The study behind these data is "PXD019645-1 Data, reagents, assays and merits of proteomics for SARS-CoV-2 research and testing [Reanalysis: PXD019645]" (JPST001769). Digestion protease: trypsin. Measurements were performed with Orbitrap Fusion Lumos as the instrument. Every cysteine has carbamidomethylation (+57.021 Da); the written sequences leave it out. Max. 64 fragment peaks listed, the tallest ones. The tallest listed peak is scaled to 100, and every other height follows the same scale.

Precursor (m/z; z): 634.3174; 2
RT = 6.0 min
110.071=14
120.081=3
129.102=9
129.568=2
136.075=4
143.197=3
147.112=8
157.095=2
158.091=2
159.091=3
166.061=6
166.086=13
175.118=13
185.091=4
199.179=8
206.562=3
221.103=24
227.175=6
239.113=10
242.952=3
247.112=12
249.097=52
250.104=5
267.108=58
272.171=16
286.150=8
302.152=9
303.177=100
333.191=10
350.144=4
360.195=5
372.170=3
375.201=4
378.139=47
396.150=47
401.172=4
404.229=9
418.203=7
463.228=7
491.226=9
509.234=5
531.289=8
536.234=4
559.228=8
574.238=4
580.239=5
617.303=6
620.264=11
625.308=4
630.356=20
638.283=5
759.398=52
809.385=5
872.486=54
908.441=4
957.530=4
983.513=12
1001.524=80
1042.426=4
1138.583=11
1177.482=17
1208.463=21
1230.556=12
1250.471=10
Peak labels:
175.118 y(1) +R
303.177 y(2) +Q
418.203 y(3) +D
531.289 y(4) +I
630.356 y(5) +V
759.398 y(6) +E
872.486 y(7) +I
1001.524 y(8) +E
1138.583 y(9) +H
267.108 b(2) +EH
396.150 b(3) +E
509.234 b(4) +I
638.283 b(5) +E
158.091 y(1)-NH3
286.150 y(2)-NH3
983.513 y(8)-H2O
249.097 b(2)-H2O
378.139 b(3)-H2O
491.226 b(4)-H2O
620.264 b(5)-H2O
239.113 a(2)
625.308 precursor-H2O²⁺
110.071 imm H
Proposed peptide: EHEIEVIDQR, 0.99
Molecular formula: C53H86N16O20
Theoretical neutral mass: 1266.6204 Da
Backbone bonds with an ion: 9 of 9
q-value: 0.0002
Neutral mass: 1266.620 Da